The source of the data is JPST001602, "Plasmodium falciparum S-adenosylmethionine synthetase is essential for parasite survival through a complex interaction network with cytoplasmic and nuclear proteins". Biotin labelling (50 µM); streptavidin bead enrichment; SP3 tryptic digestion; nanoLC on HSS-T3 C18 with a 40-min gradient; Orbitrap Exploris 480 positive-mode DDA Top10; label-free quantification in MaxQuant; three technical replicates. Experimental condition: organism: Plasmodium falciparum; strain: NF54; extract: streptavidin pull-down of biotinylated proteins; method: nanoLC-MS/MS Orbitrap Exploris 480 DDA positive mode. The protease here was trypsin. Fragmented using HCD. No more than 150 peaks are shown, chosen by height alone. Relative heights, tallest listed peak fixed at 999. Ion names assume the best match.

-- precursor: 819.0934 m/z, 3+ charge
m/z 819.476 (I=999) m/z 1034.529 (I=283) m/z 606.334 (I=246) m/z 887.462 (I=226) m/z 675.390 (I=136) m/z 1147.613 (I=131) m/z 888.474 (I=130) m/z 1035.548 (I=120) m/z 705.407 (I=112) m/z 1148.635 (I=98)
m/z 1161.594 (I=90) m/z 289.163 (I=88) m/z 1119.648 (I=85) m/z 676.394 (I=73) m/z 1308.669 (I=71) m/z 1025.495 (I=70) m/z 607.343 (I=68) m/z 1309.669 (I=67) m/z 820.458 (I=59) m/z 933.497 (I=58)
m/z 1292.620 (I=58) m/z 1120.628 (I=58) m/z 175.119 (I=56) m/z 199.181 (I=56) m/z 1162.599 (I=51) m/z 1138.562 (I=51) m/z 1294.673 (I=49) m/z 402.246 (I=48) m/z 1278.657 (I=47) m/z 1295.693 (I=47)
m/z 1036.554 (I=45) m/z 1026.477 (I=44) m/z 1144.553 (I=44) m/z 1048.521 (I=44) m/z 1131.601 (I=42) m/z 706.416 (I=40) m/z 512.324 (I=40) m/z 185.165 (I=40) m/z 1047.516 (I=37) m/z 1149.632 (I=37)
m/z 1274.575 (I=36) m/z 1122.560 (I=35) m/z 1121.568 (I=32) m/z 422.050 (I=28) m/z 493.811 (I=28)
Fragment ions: 175.119 -> y1 +R; 289.163 -> y2 +N; 402.246 -> y3 +I; 606.334 -> y5 +GF; 705.407 -> y6 +V; 933.497 -> y8 +NN; 1047.516 -> y9 +N; 1161.594 -> y10 +N; 1308.669 -> y11 +F; 512.324 -> b4; 675.390 -> b5 +Y; 887.462 -> b7 +PD; 1034.529 -> b8 +F; 1147.613 -> b9 +I; 1294.673 -> b10 +F; 1144.553 -> y10-NH3; 676.394 -> b5 isotope; 706.416 -> y6 isotope; 1048.521 -> y9 isotope; 1162.599 -> y10 isotope; 1309.669 -> y11 isotope
Peptide: RLEIYPDFIFNNNNVGFINR (prob. 0.99)
Modifications: none | Chemical formula: C113H167N31O31 | Calculated monoisotopic mass: 2454.2444 Da | Precursor mass error: +5.7 ppm | Share of listed intensity explained: 46% | Backbone bonds with an ion: 13 of 19 | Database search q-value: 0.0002 | Observed mass: 2454.258 Da | Residues whose order the peaks leave open: R1-I4, P6-D7, G16-F17